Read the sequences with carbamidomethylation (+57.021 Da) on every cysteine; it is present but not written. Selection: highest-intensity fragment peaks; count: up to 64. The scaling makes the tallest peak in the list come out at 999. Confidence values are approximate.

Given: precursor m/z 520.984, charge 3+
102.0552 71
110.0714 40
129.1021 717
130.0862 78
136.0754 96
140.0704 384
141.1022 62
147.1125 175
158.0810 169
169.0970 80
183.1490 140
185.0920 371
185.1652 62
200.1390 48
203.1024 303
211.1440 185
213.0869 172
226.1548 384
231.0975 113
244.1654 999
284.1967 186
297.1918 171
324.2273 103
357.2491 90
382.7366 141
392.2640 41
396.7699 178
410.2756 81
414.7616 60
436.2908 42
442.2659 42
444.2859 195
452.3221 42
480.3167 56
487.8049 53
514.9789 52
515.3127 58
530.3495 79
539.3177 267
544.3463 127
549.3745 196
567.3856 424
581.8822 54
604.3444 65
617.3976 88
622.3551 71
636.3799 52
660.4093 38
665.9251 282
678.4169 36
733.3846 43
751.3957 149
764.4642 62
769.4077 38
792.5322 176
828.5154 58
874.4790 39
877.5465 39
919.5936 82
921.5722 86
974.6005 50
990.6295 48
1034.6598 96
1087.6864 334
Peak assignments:
* 147.1125 = y1 +K
* 244.1654 = y2 +P
* 357.2491 = y3 +I
* 567.3856 = y5 +PI
* 284.1967 = y5²⁺
* 792.5322 = y7 +PK
* 396.7699 = y7²⁺
* 921.5722 = y8 +E
* 1034.6598 = y9 +L
* 581.8822 = y10²⁺ +K
* 617.3976 = y11²⁺ +A
* 665.9251 = y12²⁺ +P
* 444.2859 = y12³⁺
* 231.0975 = b2 +ET
* 769.4077 = b7
* 129.1021 = y1-H2O
* 130.0862 = y1-NH3
* 226.1548 = y2-H2O
* 452.3221 = y4-H2O
* 213.0869 = b2-H2O
* 622.3551 = b6-H2O
* 751.3957 = b7-H2O
* 102.0552 = a1
* 203.1024 = a2
* 514.9789 = parent-H2O³⁺
* 515.3127 = parent-NH3³⁺
* 141.1022 = internal-PA-CO
* 169.0970 = internal-PA
* 183.1490 = internal-PI-CO
* 200.1390 = internal-AK
* 211.1440 = internal-PI
* 297.1918 = internal-PAK
* 324.2273 = internal-PII
* 410.2756 = internal-PAKL
* 436.2908 = internal-PKPI
* 442.2659 = internal-AKLE
* 539.3177 = internal-PAKLE
* 549.3745 = internal-PKPII
Leading candidate: ETPAKLEPKPIIPK
Confidence: confident
PTMs: none | Chemical formula: C73H125N17O20 | Calculated monoisotopic mass: 1559.9287 Da | Share of listed intensity explained: 72% | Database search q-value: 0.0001 | From protein: Junctophilin-2 (JPH2, Q9BR39) | Position in protein: 617-630 | Protein's organism: Homo sapiens | Observed mass: 1559.930 Da

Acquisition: Origin (species): Homo sapiens. Sample details: material: right atrium biopsy; clinical group: mitral valve regurgitation; fraction: 12. Peptides were produced with trypsin as the protease. These are HCD spectra acquired on Q Exactive.